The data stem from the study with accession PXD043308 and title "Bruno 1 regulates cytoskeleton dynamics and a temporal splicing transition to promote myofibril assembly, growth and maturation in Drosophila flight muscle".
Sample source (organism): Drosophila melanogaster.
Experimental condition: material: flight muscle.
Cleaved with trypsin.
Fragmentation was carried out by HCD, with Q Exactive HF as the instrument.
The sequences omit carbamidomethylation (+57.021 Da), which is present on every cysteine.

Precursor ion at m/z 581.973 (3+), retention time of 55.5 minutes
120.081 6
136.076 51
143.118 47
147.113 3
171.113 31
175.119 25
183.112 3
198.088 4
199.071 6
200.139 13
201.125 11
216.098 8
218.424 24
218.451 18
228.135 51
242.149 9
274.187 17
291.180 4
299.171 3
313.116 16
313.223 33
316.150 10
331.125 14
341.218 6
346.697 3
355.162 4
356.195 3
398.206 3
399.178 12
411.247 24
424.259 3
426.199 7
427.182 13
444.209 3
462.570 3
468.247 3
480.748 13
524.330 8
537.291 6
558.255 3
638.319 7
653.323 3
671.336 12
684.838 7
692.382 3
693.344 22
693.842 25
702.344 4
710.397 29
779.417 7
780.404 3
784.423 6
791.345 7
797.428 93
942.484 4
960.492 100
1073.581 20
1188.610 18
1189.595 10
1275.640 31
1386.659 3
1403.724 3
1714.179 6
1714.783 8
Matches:
1) LGGIQSDIYSEGLHVR (confidence 99%)
Modified residues: none | Monoisotopic mass: 1742.8951 Da | Bond coverage: 14 of 15 | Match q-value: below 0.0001 | Source protein: Prohibitin (Phb2, A8DYI6) | Position in protein: 57-72 | Stretches of unproven order: L1-G2
Peak assignments:
- y1, 175.12
- y2, 274.19
- y3, 411.25
- y4, 524.33
- y5++, 291.18
- y6, 710.40
- y7, 797.43
- y8, 960.49
- y8++, 480.75
- y9, 1073.58
- y9++, 537.29
- y10, 1188.61
- y11, 1275.64
- y11++, 638.32
- y12++, 702.34
- b2, 171.11
- b3, 228.14
- b4, 341.22
- b7, 671.34
- b8, 784.42
- y6-H2O, 692.38
- y6-H2O++, 346.70
- y7-H2O, 779.42
- y7-NH3, 780.40
- y8-H2O, 942.48
- y12-NH3, 1386.66
- y12-H2O++, 693.34
- y12-NH3++, 693.84
- b7-H2O, 653.32
- a2, 143.12
- a3, 200.14
- a4, 313.22
- internal QS-H2O, 198.09
- internal QS, 216.10
- internal IQ, 242.15
- internal GIQ, 299.17
- internal QSD-H2O, 313.12
- internal SDI, 316.15
- internal QSD, 331.13
- internal GGIQ, 356.20
- internal IQSD, 444.21
- immonium Y, 136.08